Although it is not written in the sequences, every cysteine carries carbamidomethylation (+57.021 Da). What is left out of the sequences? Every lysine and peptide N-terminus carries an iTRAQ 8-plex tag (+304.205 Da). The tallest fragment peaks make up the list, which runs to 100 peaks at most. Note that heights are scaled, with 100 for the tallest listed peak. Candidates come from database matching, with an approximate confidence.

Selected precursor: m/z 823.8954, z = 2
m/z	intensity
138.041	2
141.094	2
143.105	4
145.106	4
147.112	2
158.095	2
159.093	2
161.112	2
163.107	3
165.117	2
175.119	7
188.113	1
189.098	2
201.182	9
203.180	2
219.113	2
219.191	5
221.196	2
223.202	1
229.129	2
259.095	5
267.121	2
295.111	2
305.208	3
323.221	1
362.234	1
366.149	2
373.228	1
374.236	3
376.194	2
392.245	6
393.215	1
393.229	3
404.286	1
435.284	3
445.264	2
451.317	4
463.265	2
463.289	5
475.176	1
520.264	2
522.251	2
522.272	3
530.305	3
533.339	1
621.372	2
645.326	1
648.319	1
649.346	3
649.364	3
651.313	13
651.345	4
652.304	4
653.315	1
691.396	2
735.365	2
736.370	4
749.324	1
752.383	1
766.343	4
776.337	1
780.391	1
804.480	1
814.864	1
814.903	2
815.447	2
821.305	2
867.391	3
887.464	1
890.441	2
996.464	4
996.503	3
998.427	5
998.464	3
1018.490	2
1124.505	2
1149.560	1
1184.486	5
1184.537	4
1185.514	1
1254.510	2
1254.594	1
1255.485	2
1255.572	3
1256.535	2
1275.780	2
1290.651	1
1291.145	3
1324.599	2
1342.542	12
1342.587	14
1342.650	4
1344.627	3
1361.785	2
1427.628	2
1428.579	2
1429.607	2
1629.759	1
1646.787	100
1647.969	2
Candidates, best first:
  SAWMTDEEFAR (confident)
PTMs: only the fixed ones
Calculated mass: 1645.7713 Da
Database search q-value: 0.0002
Neutral mass: 1645.776 Da
Peaks accounted for:
mz,ion
175.119,y1+ +R
393.229,y3+ +FA
522.272,y4+ +E
651.313,y5+ +E
766.343,y6+ +D
867.391,y7+ +T
998.427,y8+ +M
1184.486,y9+ +W
392.245,b1+ +S
463.289,b2+ +A
649.364,b3+ +W
780.391,b4+ +M
996.464,b6+ +TD
158.095,y1-NH3+
229.129,y2-NH3+
376.194,y3-NH3+
749.324,y6-NH3+
445.264,b2-H2O+
435.284,a2+
621.372,a3+
814.903,parent-H2O++
1646.787,parent+
159.093,W immonium

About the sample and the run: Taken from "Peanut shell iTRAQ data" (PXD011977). The biological material was derived from Arachis hypogaea. Experimental condition: run type: fraction series; material: shell; extract: high-pH reversed-phase peptide fraction; itraq channels: mixed treatment conditions. For digestion, trypsin was used. The instrument used was TripleTOF 5600.